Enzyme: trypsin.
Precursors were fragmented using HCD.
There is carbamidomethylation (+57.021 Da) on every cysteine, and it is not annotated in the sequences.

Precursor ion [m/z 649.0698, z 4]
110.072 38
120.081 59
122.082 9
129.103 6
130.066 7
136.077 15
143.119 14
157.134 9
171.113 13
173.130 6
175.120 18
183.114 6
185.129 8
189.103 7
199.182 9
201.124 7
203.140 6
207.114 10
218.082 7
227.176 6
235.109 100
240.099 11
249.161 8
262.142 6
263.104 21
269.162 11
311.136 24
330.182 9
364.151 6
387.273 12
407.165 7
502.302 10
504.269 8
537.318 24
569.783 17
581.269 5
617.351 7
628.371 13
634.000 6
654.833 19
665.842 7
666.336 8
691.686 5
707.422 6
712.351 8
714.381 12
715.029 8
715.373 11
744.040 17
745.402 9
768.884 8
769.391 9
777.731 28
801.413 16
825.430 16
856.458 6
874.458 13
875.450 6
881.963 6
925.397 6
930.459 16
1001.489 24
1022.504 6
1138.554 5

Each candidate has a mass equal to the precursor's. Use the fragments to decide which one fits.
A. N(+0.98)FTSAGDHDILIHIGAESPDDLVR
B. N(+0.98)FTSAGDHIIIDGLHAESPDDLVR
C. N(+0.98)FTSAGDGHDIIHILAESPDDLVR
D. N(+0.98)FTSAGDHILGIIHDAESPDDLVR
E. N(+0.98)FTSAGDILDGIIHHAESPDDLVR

Candidate B, N(+0.98)FTSAGDHIIIDGLHAESPDDLVR.

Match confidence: confident, 99%
Annotated peaks:
ion	m/z
imm H	110.072
imm F	120.081
internal GL-CO	143.119
internal GL	171.113
y1	175.120
internal II-CO	199.182
internal II	227.176
a2	235.109
b2	263.104
b3	364.151
y3	387.273
b8-H2O²⁺	407.165
y4	502.302
y10²⁺	569.783
y17³⁺	634.000
y12²⁺	654.833
y13²⁺	712.351
y6	714.381
y20³⁺	715.029
y21³⁺	744.040
y14²⁺	768.884
y14²⁺ isotope	769.391
y22³⁺	777.731
y7	801.413
y15²⁺	825.430
y16²⁺	881.963
y8	930.459
y9	1001.489
y10	1138.554